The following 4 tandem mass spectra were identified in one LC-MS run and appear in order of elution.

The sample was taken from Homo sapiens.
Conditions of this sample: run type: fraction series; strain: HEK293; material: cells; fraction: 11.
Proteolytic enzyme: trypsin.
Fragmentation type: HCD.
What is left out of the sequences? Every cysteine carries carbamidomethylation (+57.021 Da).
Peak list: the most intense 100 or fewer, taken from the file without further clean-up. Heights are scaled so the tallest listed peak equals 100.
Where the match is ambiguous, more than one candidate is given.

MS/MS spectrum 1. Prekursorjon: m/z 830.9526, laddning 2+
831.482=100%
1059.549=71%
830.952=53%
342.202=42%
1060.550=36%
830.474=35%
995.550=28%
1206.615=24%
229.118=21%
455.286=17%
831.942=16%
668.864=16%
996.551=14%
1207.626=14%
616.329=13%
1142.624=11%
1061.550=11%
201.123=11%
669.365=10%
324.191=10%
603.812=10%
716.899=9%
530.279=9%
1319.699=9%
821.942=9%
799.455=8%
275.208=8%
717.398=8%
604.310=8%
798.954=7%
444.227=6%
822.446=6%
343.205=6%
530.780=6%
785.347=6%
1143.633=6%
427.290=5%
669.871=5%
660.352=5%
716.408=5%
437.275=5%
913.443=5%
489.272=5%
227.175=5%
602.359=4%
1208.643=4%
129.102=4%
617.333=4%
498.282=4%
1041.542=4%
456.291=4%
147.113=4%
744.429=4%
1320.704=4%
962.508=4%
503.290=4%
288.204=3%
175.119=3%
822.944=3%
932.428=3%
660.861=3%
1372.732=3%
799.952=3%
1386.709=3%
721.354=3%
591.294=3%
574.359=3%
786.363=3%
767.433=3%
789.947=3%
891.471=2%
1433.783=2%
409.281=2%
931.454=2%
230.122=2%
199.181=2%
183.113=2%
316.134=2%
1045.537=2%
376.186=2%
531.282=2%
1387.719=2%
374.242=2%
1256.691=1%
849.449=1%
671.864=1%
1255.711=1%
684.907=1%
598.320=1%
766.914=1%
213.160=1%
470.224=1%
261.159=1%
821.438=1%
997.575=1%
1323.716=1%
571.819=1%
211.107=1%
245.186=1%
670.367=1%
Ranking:
* EVLLFPAM[Oxidation]KPEDKK - 99%
Peak annotations: 129.10 [y1-H2O]; 147.11 [y1]; 199.18 [LL-CO internal]; 201.12 [a2]; 211.11 [b2-H2O]; 213.16 [VL internal]; 227.18 [LL internal]; 229.12 [b2]; 230.12 [b2 M+1]; 261.16 [LF internal]; 275.21 [y2]; 316.13 [PAM[Oxidation] internal]; 324.19 [b3-H2O]; 342.20 [b3]; 343.21 [b3 M+1]; 374.24 [LLF internal]; 427.29 [a4]; 437.28 [b4-H2O]; 444.23 [PAM[Oxidation]K internal]; 455.29 [b4]; 456.29 [b4 M+1]; 470.22 [KPED internal]; 498.28 [y9-CH4SO++]; 530.28 [y9++]; 530.78 [y9++ M+1]; 531.28 [y9++ M+2]; 571.82 [b10++]; 574.36 [a5]; 598.32 [y5-H2O]; 602.36 [b5]; 603.81 [y10++]; 604.31 [y10++ M+1]; 616.33 [y5]; 617.33 [y5 M+1]; 660.35 [y11++]; 716.90 [y12++]; 717.40 [y12++ M+1]; 744.43 [y6]; 798.95 [parent-CH4SO++]; 799.46 [parent-CH4SO++ M+1]; 799.95 [parent-CH4SO++ M+2]; 821.94 [parent-H2O++]; 822.45 [parent-H2O++ M+1]; 822.94 [parent-H2O++ M+2]; 830.95 [parent++]; 891.47 [y7]; 962.51 [y8]; 995.55 [y9-CH4SO]; 996.55 [y9-CH4SO M+1]; 1041.54 [y9-H2O]; 1059.55 [y9]; 1060.55 [y9 M+1]; 1061.55 [y9 M+2]; 1142.62 [b10]; 1143.63 [b10 M+1]; 1206.62 [y10]; 1207.63 [y10 M+1]; 1255.71 [y11-CH4SO]; 1319.70 [y11]; 1320.70 [y11 M+1]; 1386.71 [b12]; 1387.72 [b12 M+1]

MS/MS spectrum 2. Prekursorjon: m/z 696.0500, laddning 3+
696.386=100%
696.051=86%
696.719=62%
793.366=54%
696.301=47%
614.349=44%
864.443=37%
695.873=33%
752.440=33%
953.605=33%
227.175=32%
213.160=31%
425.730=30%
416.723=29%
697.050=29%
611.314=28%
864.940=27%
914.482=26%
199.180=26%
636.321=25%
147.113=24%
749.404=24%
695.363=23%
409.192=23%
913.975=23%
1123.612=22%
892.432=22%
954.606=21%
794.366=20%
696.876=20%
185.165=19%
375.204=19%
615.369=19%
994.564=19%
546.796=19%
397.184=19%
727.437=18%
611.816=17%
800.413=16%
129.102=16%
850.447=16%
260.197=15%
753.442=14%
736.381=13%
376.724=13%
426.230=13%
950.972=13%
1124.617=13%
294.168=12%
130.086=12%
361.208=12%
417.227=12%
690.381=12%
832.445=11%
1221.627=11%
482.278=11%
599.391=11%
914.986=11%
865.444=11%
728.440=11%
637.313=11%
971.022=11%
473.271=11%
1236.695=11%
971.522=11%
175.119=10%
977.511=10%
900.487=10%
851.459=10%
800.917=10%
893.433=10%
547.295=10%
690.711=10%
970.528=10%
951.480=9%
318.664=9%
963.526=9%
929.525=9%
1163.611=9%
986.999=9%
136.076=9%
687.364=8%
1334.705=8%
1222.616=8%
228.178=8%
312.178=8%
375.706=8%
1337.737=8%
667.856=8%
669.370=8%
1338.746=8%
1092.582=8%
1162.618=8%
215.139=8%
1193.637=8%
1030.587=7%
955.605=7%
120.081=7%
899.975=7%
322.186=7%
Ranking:
* HRN[Deamidated]GGLITLEELHQQVLK - 99%
Peak annotations: 129.10 [y1-H2O]; 130.09 [y1-NH3]; 147.11 [y1]; 185.17 [VL-CO internal]; 199.18 [LI-CO internal]; 213.16 [VL internal]; 215.14 [IT internal]; 227.18 [LI internal]; 228.18 [LI internal M+1]; 260.20 [y2]; 294.17 [b2]; 318.66 [b6++]; 375.20 [b7++]; 375.71 [b7++ M+1]; 376.72 [y6++]; 409.19 [b3]; 416.72 [b8-H2O++]; 417.23 [b8-H2O++ M+1]; 425.73 [b8++]; 426.23 [b8++ M+1]; 473.27 [b9-H2O++]; 482.28 [b9++]; 546.80 [b10++]; 547.30 [b10++ M+1]; 611.31 [b11++]; 611.82 [b11++ M+1]; 636.32 [b6]; 667.86 [b12++]; 669.37 [y11++]; 690.38 [parent-NH3+++]; 690.71 [parent-NH3+++ M+1]; 696.05 [parent+++]; 696.39 [parent+++ M+1]; 696.72 [parent+++ M+2]; 697.05 [parent+++ M+3]; 736.38 [b13++]; 749.40 [b7]; 752.44 [y6]; 753.44 [y6 M+1]; 800.41 [b14++]; 800.92 [b14++ M+1]; 832.45 [b8-H2O]; 850.45 [b8]; 864.44 [b15++]; 864.94 [b15++ M+1]; 865.44 [b15++ M+2]; 913.98 [b16++]; 914.48 [b16++ M+1]; 914.99 [b16++ M+2]; 963.53 [b9]; 970.53 [b17++]; 971.02 [b17++ M+1]; 971.52 [b17++ M+2]; 994.56 [y8]; 1092.58 [b10]; 1123.61 [y9]; 1124.62 [y9 M+1]; 1221.63 [b11]; 1236.70 [y10]; 1334.71 [b12]; 1337.74 [y11]; 1338.75 [y11 M+1]

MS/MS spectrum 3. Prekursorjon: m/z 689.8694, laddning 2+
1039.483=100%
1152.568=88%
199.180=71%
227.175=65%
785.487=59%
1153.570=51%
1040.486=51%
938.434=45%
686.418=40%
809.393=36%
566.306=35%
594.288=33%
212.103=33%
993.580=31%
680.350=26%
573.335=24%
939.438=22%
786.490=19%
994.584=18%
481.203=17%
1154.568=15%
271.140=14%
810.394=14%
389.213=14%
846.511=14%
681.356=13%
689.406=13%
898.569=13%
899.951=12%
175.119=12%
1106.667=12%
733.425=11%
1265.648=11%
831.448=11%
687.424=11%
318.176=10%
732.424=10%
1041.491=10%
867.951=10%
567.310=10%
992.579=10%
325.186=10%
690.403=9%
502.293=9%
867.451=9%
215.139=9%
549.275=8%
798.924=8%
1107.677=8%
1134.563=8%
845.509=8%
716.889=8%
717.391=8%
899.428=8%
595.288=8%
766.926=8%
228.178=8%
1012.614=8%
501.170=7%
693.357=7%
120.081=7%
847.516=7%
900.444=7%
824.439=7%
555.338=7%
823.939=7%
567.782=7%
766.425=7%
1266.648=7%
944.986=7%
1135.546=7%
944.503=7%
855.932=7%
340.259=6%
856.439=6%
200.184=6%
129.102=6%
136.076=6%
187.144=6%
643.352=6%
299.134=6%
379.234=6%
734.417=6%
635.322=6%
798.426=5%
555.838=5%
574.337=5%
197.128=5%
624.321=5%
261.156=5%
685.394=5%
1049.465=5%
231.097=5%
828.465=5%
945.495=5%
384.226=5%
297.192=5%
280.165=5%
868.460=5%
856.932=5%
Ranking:
* ILLTQ[Deamidated]ENPFFR - 99%
Peak annotations: 120.08 [imm. F]; 175.12 [y1]; 187.14 [LT-CO internal]; 197.13 [LT-H2O internal]; 199.18 [a2]; 200.18 [a2 M+1]; 212.10 [NP internal]; 215.14 [LT internal]; 227.18 [b2]; 228.18 [b2 M+1]; 231.10 [TQ[Deamidated] internal]; 340.26 [b3]; 549.28 [y4-NH3]; 566.31 [y4]; 567.31 [y4 M+1]; 567.78 [y9-H2O++]; 624.32 [y10-H2O++]; 680.35 [y5]; 681.36 [y5 M+1]; 809.39 [y6]; 810.39 [y6 M+1]; 938.43 [y7]; 939.44 [y7 M+1]; 1039.48 [y8]; 1040.49 [y8 M+1]; 1041.49 [y8 M+2]; 1134.56 [y9-H2O]; 1135.55 [y9-NH3]; 1152.57 [y9]; 1153.57 [y9 M+1]; 1154.57 [y9 M+2]; 1265.65 [y10]; 1266.65 [y10 M+1]
Apparently also in the isolation window: AAQIFITELTLR (2+), giving 271.14 [b3]; 384.23 [b4]; 732.42 [y6]; 845.51 [y7]; 992.58 [y8]

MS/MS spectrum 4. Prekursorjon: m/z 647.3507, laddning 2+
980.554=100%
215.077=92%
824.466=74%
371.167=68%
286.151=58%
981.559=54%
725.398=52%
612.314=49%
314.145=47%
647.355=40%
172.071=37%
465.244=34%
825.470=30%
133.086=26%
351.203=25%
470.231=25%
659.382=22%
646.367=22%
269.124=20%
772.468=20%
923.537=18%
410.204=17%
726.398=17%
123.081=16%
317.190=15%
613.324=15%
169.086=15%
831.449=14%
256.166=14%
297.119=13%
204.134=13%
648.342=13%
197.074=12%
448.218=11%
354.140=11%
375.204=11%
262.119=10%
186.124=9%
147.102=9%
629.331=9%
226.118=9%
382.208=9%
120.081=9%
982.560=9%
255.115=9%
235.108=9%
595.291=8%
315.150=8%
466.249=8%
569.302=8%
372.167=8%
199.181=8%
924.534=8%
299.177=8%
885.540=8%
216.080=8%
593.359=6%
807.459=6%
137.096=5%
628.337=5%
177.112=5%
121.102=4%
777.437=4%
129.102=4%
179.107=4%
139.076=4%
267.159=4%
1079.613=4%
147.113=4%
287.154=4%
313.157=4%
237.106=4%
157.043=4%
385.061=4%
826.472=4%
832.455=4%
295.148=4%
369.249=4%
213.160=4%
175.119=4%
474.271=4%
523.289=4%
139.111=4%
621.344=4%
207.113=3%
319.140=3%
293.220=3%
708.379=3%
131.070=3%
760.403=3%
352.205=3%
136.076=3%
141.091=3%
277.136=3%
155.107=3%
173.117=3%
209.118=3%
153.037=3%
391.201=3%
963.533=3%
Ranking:
* [Carbamyl]-GNVGVVLFNFGK - 99%
Peak annotations: 120.08 [imm. F]; 129.10 [y1-H2O]; 147.11 [y1]; 186.12 [y2-H2O]; 204.13 [y2]; 213.16 [VL internal]; 215.08 [b2]; 216.08 [b2 M+1]; 256.17 [VGV internal]; 262.12 [FN internal]; 286.15 [a3]; 287.15 [a3 M+1]; 297.12 [b3-NH3]; 314.15 [b3]; 315.15 [b3 M+1]; 319.14 [NFG internal]; 351.20 [y3]; 352.21 [y3 M+1]; 354.14 [b4-NH3]; 369.25 [GVVL internal]; 371.17 [b4]; 372.17 [b4 M+1]; 375.20 [LFN internal]; 448.22 [y4-NH3]; 465.24 [y4]; 466.25 [y4 M+1]; 470.23 [b5]; 474.27 [VLFN internal]; 569.30 [b6]; 595.29 [y5-NH3]; 612.31 [y5]; 647.36 [parent++]; 725.40 [y6]; 726.40 [y6 M+1]; 824.47 [y7]; 825.47 [y7 M+1]; 826.47 [y7 M+2]; 923.54 [y8]; 924.53 [y8 M+1]; 963.53 [y9-NH3]; 980.55 [y9]; 981.56 [y9 M+1]; 982.56 [y9 M+2]; 1079.61 [y10]